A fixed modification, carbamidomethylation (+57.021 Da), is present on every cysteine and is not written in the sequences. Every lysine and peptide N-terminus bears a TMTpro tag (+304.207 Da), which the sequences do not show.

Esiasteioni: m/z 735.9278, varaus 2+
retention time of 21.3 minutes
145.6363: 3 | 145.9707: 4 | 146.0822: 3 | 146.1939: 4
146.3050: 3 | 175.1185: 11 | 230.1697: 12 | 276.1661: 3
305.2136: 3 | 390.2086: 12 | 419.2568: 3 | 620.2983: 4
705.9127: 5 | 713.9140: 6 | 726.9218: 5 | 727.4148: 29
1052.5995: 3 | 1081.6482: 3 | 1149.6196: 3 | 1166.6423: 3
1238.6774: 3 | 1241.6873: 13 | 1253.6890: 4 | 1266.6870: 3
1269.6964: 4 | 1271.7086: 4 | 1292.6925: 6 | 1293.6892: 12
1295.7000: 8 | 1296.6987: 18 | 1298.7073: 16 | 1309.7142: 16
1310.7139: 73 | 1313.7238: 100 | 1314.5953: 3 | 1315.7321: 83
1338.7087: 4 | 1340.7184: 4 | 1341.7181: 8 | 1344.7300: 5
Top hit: NKTENTR
Probability: 90%
PTMs: only the fixed ones
Formula: C49[13C]14H109N15[15N]4O20
Theoretical neutral mass: 1469.8447 Da
Precursor mass error: -2.5 ppm
Ions assigned: y1 at 175.1185; y2 at 276.1661; y3 at 390.2086; y5 at 620.2983; y6 at 1052.5995; b1 at 419.2568; b4 at 1081.6482; p-H2O++ at 726.9218; p-NH3++ at 727.4148; whole tag at 305.2136

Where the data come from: organism=Homo sapiens. Proteolysis: trypsin. MS/MS on Orbitrap Exploris 480, fragmentation by HCD.